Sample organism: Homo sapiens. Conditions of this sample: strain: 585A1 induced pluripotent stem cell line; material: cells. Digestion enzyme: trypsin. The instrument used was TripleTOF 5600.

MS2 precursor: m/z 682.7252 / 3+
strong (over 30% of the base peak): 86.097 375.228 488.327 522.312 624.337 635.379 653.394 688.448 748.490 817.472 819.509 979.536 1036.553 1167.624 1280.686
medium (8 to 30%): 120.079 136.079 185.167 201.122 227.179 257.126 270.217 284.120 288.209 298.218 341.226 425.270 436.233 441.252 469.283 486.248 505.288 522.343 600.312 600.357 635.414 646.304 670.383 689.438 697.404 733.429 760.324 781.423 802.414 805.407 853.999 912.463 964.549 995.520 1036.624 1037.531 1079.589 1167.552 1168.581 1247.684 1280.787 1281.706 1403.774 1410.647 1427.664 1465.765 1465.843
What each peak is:
- 425.270: y3+ +HLR
- 522.312: y4+ +P
- 748.490: y6+ +IL
- 819.509: y7+ +A
- 979.536: y8+ +C[Carbamidomethyl]
- 1036.553: y9+ +G
- 1167.624: y10+ +M
- 1280.686: y11+ +L
- 697.404: y12++ +I
- 469.283: b4+
- 653.394: b6+ +IA
- 505.288: y4-NH3+
- 635.379: b6-H2O+
- 185.167: a2+
- 86.097: imm L/I
ID: IVQQIAILMGC[Carbamidomethyl]AILPHLR, very high
Calculated mass: 2045.1642 Da
Precursor mass error: -5.1 ppm
Cleavages seen: 10 of 17
Protein match: Splicing factor 3B subunit 1 (SF3B1, O75533)
Species: Homo sapiens
Measured neutral mass: 2045.154 Da